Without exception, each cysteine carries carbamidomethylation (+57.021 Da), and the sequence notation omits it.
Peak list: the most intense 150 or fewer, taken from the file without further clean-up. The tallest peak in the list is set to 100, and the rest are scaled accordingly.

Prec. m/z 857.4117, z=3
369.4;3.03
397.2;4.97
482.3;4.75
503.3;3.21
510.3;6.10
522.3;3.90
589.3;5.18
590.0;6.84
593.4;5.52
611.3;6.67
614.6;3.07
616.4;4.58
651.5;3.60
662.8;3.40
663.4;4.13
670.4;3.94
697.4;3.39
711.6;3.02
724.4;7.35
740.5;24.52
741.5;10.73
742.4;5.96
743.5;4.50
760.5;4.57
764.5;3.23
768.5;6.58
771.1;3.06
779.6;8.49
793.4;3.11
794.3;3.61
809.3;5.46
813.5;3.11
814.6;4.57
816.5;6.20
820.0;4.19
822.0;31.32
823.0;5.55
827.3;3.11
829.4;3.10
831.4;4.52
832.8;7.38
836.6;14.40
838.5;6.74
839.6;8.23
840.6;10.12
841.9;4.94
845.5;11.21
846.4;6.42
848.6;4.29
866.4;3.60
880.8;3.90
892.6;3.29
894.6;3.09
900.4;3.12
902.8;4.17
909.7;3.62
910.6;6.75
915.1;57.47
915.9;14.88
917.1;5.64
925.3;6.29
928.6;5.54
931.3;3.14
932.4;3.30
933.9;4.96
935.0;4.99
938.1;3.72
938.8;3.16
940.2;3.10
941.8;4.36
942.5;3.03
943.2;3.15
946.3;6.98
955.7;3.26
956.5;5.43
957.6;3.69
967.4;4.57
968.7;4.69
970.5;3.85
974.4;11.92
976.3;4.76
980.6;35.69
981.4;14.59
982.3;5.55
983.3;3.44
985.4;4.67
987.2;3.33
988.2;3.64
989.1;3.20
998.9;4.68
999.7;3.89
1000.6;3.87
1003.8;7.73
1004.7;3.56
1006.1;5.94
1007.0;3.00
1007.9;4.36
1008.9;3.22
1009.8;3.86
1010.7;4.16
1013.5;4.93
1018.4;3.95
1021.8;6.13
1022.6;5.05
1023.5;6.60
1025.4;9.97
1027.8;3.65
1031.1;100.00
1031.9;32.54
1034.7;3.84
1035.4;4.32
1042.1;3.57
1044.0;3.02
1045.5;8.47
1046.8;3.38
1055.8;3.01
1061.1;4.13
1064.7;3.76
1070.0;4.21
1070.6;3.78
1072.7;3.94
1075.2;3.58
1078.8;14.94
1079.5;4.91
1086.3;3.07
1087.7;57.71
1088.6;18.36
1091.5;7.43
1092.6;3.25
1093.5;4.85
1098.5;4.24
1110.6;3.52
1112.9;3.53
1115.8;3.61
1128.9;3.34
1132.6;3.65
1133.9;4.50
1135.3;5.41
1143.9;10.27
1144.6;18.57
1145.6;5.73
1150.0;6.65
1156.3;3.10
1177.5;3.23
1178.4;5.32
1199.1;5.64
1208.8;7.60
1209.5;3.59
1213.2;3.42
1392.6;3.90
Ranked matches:
  GPELLTM(+15.99)WFGESEANVRDIFDK [0.60]
  GPELLTMW(+15.99)FGESEANVRDIFDK [0.30]
Measured neutral mass: 2569.213 Da
Peak labels for the first candidate:
  522.3 y4+
  793.4 y6+
  740.5 y13++
  980.6 y16++
  1031.1 y17++
  1087.7 y18++
  1143.9 y19++
  510.3 b5+
  611.3 b6+
  1091.5 b9+
  1025.4 b18++
  1078.8 y18-H2O++
  1092.6 b9+ 13C

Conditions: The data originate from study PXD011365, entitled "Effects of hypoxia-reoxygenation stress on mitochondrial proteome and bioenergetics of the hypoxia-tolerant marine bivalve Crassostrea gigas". Sample species: Magallana gigas. Sample details: material: gill mitochondria; extract: phosphoprotein-enriched mitochondrial proteins. Digestion: trypsin. Fragment masses are of low resolution, good to about 0.5 m/z.